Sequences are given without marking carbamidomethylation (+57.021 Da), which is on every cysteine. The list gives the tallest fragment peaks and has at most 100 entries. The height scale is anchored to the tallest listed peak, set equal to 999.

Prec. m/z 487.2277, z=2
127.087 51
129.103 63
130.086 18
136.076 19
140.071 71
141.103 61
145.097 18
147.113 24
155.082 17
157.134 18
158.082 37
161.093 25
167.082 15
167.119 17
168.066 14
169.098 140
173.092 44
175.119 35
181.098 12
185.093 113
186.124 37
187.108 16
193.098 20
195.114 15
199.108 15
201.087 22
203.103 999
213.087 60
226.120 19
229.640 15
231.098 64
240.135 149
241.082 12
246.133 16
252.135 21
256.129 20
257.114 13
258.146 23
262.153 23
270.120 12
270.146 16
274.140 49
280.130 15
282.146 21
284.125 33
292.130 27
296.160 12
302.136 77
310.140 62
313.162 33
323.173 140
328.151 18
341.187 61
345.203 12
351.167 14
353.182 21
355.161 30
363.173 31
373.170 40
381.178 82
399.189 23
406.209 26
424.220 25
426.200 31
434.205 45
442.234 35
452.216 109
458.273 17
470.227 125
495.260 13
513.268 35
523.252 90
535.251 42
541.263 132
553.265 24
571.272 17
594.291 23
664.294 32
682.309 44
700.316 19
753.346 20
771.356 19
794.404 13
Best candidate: ETPAATEAPS, 99%
Chemical formula: C40H64N10O18
Theoretical neutral mass: 972.4400 Da
Intensity explained: 65%
Bond coverage: 7 of 9
From protein: Brain acid soluble protein 1 (BASP1, P80723)
Residues whose order the peaks leave open: E1-T2, P9-S10
Fragment annotation: {"203.103": "y2", "240.135": "internal-PAA", "169.098": "internal-PA", "541.263": "internal-PAATEA", "470.227": "b5", "185.093": "y2-H2O", "452.216": "b5-H2O", "381.178": "b4-H2O", "302.136": "internal-ATE", "231.098": "b2", "310.140": "b3-H2O", "141.103": "internal-PA-CO", "213.087": "b2-H2O", "274.140": "y3", "173.092": "internal-AT", "682.309": "b7-H2O", "373.170": "internal-AATE", "442.234": "a5", "284.125": "internal-ATE-H2O", "553.265": "b6-H2O", "399.189": "b4", "201.087": "internal-EA", "252.135": "internal-TPA-H2O", "256.129": "y3-H2O", "753.346": "b8-H2O", "700.316": "b7", "771.356": "b8", "328.151": "b3", "145.097": "internal-AT-CO", "155.082": "internal-AT-H2O", "571.272": "b6", "270.146": "internal-TPA", "199.108": "internal-TP", "181.098": "internal-TP-H2O"}

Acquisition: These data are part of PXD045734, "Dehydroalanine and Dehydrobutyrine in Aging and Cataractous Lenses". Species: Homo sapiens. Lens regions homogenized and split into water-soluble, urea-soluble and urea-insoluble fractions; reduced, alkylated, trypsin-digested, STAGE-tip cleaned; nanoLC C18 90-min gradient, Q Exactive Plus, data-dependent HCD MS/MS. Experimental condition: material: lens fiber cells; extract: urea-insoluble fraction. Digested with trypsin. Fragmentation by HCD.